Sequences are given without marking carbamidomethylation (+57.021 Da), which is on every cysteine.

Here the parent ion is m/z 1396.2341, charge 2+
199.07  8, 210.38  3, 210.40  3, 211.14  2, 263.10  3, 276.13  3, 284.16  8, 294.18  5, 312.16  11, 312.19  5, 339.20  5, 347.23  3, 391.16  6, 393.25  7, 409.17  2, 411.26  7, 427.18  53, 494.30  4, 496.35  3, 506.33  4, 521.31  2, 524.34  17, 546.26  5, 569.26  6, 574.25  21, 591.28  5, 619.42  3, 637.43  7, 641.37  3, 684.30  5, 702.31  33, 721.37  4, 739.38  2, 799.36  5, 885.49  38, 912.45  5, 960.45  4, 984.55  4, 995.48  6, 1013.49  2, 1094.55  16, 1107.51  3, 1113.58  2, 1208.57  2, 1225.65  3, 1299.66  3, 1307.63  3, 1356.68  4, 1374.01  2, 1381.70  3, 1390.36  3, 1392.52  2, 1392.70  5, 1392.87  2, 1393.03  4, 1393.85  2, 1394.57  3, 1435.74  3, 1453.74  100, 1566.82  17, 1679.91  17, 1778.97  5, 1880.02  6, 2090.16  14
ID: [Delta:H(2)C(2)]-DGIDFQPITVLLPGGEEVPFFFTVK
Reliability: 0.90
Runners-up: none
Modifications: an acetaldehyde adduct on the N-terminus; Monoisotopic mass: 2790.4520 Da; Error: +0.6 ppm; Source protein: Photosystem II extrinsic protein O (psbO, P10549); Location: 128-152; Protein's organism: Synechocystis sp.; Observed mass: 2790.454 Da; Order not shown by the fragments: D1-G2, G15-E17, P19-F20, T23-K25
Annotation:
199.07  8 [b2], 210.38  3 [n/a], 210.40  3 [n/a], 211.14  2 [internal-PI], 263.10  3 [internal-DF], 276.13  3 [internal-FQ], 284.16  8 [a3], 294.18  5 [internal-PIT-H2O], 312.16  11 [b3], 312.19  5 [internal-PIT], 339.20  5 [internal-QPI], 347.23  3 [y3], 391.16  6 [internal-DFQ], 393.25  7 [n/a], 409.17  2 [b4-H2O], 411.26  7 [internal-PITV], 427.18  53 [b4], 494.30  4 [y4], 496.35  3 [n/a], 506.33  4 [n/a], 521.31  2 [n/a], 524.34  17 [internal-PITVL], 546.26  5 [a5], 569.26  6 [internal-PGGEEV], 574.25  21 [b5], 591.28  5 [n/a], 619.42  3 [n/a], 637.43  7 [internal-PITVLL], 641.37  3 [y5], 684.30  5 [b6-H2O], 702.31  33 [b6], 721.37  4 [n/a], 739.38  2 [internal-PFFFTV], 799.36  5 [b7], 885.49  38 [y7], 912.45  5 [b8], 960.45  4 [n/a], 984.55  4 [y8], 995.48  6 [b9-H2O], 1013.49  2 [b9], 1094.55  16 [b10-H2O], 1107.51  3 [n/a], 1113.58  2 [n/a], 1208.57  2 [n/a], 1225.65  3 [b11], 1299.66  3 [y11], 1307.63  3 [n/a], 1356.68  4 [y12], 1374.01  2 [n/a], 1381.70  3 [n/a], 1390.36  3 [n/a], 1392.52  2 [n/a], 1392.70  5 [n/a], 1392.87  2 [n/a], 1393.03  4 [n/a], 1393.85  2 [n/a], 1394.57  3 [n/a], 1435.74  3 [y13-H2O], 1453.74  100 [y13], 1566.82  17 [y14], 1679.91  17 [y15], 1778.97  5 [y16], 1880.02  6 [y17], 2090.16  14 [y19]

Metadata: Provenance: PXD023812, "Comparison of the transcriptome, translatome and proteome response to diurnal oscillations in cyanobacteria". The sample originates from Synechocystis sp. PCC 6803 substr. GT-I. Experimental condition: strain: PCC 6803 substrain GT-I; material: cells; medium: BG-11; setting: turbidostat photobioreactor, artificial day-night light regime, 7% CO2. The proteins were cleaved with trypsin. Mass spectrometer: Q Exactive HF. Fragmentation method: HCD.